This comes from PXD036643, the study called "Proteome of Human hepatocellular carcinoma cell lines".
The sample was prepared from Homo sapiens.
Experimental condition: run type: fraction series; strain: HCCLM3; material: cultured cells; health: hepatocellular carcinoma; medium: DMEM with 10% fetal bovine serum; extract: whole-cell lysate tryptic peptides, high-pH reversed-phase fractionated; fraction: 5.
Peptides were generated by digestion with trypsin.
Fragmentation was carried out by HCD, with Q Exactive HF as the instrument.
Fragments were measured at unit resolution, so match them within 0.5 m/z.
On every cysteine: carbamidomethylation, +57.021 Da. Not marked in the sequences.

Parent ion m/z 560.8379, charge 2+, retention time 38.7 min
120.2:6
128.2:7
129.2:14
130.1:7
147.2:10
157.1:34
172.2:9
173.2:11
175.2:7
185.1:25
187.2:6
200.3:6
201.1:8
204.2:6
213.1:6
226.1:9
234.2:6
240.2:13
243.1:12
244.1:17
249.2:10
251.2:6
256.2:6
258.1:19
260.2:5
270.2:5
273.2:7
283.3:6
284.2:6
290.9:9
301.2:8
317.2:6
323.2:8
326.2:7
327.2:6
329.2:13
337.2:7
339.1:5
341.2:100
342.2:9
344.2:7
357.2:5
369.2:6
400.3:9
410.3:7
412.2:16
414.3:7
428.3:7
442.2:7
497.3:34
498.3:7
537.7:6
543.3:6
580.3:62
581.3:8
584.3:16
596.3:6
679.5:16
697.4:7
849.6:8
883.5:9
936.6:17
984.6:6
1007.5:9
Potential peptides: {"LASGLVPAAPPK": "99%"}
From protein: Microtubule-associated protein 4 (MAP4, P27816)
Residues: 743-754
Protein's organism: Homo sapiens
Specificity: one end was not made by the enzyme
Order not fixed by the main ion series: P7-A8
Peaks accounted for: {"y1": 147.2, "y3": 341.2, "y4": 412.2, "y6": 580.3, "y6^2+": 290.9, "y7": 679.5, "y9": 849.6, "y10": 936.6, "y11": 1007.5, "b2": 185.1, "b4": 329.2, "b5": 442.2, "y2-18": 226.1, "y3-18": 323.2, "a2": 157.1, "a4": 301.2, "a5": 414.3, "y2 or a3": 244.1, "y6 13C": 581.3}